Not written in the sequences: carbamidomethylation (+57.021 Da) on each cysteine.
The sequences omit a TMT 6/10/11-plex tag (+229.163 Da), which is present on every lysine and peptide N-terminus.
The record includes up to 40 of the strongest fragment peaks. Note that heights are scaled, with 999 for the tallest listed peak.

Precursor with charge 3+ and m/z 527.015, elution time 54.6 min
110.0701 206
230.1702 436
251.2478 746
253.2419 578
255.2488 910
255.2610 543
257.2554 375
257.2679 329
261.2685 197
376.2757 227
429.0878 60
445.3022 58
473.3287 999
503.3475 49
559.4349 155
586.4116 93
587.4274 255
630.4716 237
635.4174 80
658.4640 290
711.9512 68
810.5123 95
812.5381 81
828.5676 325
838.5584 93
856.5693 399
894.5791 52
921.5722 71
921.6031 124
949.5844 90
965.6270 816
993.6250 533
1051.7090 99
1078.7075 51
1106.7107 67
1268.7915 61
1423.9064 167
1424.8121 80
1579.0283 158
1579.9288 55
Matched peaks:
y1: 376.2757
y2: 473.3287
y3: 586.4116
y6: 921.5722
b1: 587.4274
b2: 658.4640
b4: 856.5693
b5: 993.6250
b6: 1106.7107
b4-H2O: 838.5584
a1: 559.4349
a2: 630.4716
a4: 828.5676
a5: 965.6270
a6: 1078.7075
prec: 1579.0283
immonium H: 110.0701
whole tag: 230.1702
Match: KAPTHLPK
Reliability: 99%
Mods: only the fixed ones | Molecular formula: C65[13C]12H130N15[15N]3O16 | Matched intensity: 52% | Cleavages seen: 6 of 7 | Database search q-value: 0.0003 | Protein's organism: Cyprinodon variegatus | Precursor neutral mass: 1578.023 Da | Residues whose order the peaks leave open: P3-T4

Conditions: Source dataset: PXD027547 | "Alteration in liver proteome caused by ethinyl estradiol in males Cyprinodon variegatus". The sample material stems from Cyprinodon variegatus. Conditions of this sample: run type: fraction series; material: liver; sex: male; TMT mix: 5 ethinyl estradiol 100 ng/L pools and 5 solvent control (DMSO) pools; time: 7 days exposure. The protease here was trypsin. The peptides were measured on LTQ Orbitrap Elite.